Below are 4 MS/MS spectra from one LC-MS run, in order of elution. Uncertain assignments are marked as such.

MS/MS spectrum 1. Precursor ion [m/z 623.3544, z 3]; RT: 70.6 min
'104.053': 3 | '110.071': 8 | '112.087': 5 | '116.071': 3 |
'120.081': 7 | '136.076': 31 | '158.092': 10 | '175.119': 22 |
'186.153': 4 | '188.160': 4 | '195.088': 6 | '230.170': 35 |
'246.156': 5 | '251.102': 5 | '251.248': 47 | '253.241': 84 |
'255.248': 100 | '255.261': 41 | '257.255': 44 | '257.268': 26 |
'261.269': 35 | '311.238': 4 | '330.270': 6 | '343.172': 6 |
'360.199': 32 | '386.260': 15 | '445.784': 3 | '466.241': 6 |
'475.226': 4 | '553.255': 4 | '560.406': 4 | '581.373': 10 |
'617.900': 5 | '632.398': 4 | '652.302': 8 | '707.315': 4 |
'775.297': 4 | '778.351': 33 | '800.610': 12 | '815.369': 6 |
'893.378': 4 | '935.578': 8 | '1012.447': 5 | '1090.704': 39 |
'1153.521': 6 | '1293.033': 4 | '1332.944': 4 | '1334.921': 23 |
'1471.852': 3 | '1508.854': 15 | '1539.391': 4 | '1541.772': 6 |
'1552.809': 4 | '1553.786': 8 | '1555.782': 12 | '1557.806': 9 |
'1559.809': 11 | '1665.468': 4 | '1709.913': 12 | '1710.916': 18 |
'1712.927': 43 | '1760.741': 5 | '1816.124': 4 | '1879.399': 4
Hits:
1. (+229.16)-KK(+229.16)IFDATMDNAR 0.60
2. K(+229.16)K(+229.16)IFDATMDNAR 0.40
Same sequence; the site is what is uncertain.
Organism: Cyprinodon variegatus
Neutral mass: 1867.041 Da
Fragment ions under the best match: imm(M) = 104.053, imm(R-NH3) = 112.087, imm(F) = 120.081, y1-NH3 = 158.092, y1 = 175.119, cleaved tag = 230.170, y2 = 246.156, a1 = 330.270, y3-NH3 = 343.172, y3 = 360.199, y4 = 475.226, b6^2 = 581.373, y6 = 707.315, y7 = 778.351, a3 = 800.610, y8 = 893.378, b5 = 1090.704, y10 = 1153.521, b9 = 1508.854

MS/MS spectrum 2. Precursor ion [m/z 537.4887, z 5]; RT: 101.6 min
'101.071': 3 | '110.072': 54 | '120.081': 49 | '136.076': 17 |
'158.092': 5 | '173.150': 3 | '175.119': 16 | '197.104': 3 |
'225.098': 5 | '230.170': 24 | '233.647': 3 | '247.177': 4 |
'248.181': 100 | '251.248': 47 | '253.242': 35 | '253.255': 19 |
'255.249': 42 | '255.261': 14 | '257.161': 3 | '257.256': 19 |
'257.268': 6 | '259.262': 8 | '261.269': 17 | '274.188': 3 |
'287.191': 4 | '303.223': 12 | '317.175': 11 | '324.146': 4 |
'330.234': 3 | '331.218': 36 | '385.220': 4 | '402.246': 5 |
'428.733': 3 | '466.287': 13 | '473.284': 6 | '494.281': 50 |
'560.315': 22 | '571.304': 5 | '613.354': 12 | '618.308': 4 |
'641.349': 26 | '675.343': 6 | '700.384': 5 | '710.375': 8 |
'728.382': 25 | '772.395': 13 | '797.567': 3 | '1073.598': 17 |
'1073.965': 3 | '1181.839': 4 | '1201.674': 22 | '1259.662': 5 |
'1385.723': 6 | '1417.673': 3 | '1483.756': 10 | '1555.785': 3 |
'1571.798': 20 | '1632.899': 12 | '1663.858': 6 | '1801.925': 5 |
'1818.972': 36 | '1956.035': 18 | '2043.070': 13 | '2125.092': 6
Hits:
1. (+229.16)-TK(+229.16)TYFSHWSDLSPDSAQVR 0.90
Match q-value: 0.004
Organism: Cyprinodon variegatus
Neutral mass: 2682.407 Da
Cleavage: one end was not made by the enzyme
Residues the ladder does not order: K2-D10, L11-S12
Fragment ions: imm(Q) = 101.071, imm(H) = 110.072, imm(F) = 120.081, imm(Y) = 136.076, y1-NH3 = 158.092, y1 = 175.119, cleaved tag = 230.170, y2-NH3 = 257.161, y2 = 274.188, a1 = 303.223, b1 = 331.218, y3-NH3 = 385.220, y3 = 402.246, y4 = 473.284, y5 = 560.315, b10^3 = 571.304, y6 = 675.343, y7 = 772.395

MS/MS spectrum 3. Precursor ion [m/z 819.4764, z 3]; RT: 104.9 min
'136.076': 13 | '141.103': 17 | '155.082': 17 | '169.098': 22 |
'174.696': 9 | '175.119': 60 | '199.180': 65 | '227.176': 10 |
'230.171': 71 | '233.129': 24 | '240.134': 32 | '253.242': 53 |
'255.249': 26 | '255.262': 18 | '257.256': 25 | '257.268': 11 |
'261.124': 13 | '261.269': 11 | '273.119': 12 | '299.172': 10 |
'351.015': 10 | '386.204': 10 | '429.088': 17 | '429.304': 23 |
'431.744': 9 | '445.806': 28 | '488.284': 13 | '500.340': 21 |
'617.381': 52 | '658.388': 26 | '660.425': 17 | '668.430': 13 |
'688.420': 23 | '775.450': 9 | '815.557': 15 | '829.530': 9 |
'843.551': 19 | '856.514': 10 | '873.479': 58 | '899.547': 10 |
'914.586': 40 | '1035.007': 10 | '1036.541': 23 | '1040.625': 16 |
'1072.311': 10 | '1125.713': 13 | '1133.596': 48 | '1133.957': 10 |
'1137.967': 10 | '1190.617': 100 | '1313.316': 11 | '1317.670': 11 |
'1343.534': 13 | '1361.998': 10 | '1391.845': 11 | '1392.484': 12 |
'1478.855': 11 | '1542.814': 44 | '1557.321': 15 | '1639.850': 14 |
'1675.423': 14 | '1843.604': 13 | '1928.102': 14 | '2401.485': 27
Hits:
1. IISTAK(+229.16)APAAIGPYSQAVVVDR 0.90
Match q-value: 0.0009
Neutral mass: 2455.407 Da
Residues the ladder does not order: S3-K6, P8-I11, S15-Q16, A17-V18, V19-D21
Fragment ions: imm(Y) = 136.076, y1 = 175.119, a2 = 199.180, b2 = 227.176, cleaved tag = 230.171, internal-APA = 240.134, y2-NH3 = 273.119, internal-QAV = 299.172, internal-SQAV = 386.204, y4 = 488.284, internal-AK(+229.16)A = 500.340, internal-STAK(+229.16) = 617.381, y6 = 658.388, a6 = 815.557, b6 = 843.551, y8 = 873.479, b7 = 914.586, y9 = 1036.541, y10 = 1133.596, y11 = 1190.617, y15 = 1542.814

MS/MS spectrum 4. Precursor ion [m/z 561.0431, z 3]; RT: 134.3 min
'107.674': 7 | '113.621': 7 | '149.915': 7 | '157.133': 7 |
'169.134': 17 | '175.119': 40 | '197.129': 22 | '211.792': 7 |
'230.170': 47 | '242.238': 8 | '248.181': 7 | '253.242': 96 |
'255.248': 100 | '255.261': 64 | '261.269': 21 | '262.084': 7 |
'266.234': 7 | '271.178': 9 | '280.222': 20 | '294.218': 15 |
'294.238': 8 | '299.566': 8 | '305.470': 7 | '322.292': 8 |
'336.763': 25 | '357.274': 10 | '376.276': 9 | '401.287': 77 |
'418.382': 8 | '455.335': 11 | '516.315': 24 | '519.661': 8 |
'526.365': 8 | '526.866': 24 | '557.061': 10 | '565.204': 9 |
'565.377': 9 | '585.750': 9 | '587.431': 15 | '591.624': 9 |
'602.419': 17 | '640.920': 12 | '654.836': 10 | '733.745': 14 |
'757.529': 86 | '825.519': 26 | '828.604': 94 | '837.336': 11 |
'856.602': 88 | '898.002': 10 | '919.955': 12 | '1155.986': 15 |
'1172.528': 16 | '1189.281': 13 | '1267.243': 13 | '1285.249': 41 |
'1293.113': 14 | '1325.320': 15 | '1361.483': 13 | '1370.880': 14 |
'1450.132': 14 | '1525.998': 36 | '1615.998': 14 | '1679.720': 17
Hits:
1. (+229.16)-K(+229.16)LGVPVIN(+0.98)LLR 0.99
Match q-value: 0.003
Neutral mass: 1680.107 Da
Residues the ladder does not order: L2-G3, P5-V6
Fragment ions: y1 = 175.119, cleaved tag = 230.170, y2-NH3 = 271.178, b1^2 = 294.218, y3 = 401.287, y4 = 516.315, b6^2 = 526.866, b1 = 587.431, b8^2 = 640.920, b3 = 757.529, y7 = 825.519, a4 = 828.604, b4 = 856.602

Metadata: The origin of the sample is Cyprinodon variegatus. Experimental condition: run type: fraction series; material: liver; sex: male; TMT mix: 5 ethinyl estradiol 100 ng/L pools and 5 solvent control (DMSO) pools; time: 7 days exposure. The protein sample was treated with trypsin for digestion. Spectra were acquired on LTQ Orbitrap Elite.